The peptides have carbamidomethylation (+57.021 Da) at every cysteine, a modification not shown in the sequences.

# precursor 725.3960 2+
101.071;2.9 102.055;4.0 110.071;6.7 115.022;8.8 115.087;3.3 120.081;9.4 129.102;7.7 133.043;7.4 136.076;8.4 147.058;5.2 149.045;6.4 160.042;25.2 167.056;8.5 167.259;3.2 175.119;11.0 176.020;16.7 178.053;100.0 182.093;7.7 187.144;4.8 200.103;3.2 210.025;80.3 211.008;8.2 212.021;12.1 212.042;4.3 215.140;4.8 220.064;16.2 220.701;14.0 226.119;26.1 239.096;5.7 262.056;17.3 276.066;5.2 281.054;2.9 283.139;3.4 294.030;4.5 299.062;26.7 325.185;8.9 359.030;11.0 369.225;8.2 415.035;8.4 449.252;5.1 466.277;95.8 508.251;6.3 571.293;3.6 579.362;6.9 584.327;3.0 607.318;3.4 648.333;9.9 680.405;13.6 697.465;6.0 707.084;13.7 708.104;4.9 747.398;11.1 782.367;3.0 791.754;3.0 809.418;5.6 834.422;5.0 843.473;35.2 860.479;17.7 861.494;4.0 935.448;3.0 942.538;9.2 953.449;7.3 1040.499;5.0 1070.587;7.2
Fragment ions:
175.119  y1+ +R
369.225  y3+ +PP
466.277  y4+ +P
579.362  y5+ +I
680.405  y6+ +T
843.473  y7+ +Y
942.538  y8+ +V
1070.587  y9+ +Q
584.327  y10++ +P
200.103  b2+ +AQ
283.139  b3+ +T(-18.01)
508.251  b5+ +PQ
607.318  b6+ +V
449.252  y4-NH3+
182.093  b2-H2O+
325.185  internal PQV
101.071  Q immonium
136.076  Y immonium
Leading candidate: AQT(-18.01)PQVYTIPPPR
Assignment confidence: 85%
Modified residues: dehydration on T3
Calculated mass: 1448.7776 Da
Precursor mass error: -0.1 ppm
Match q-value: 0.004

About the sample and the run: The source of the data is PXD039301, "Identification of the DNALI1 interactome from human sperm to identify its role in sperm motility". The material is from Homo sapiens. Conditions of this sample: material: sperm; treatment: anti-DNALI1 immunoprecipitation; extract: immunoprecipitate, in-gel digest. Digestion: trypsin. Acquired on Orbitrap Fusion. Peaks come from MaxQuant's processed lists, in which most multiply charged fragments are given as 1+.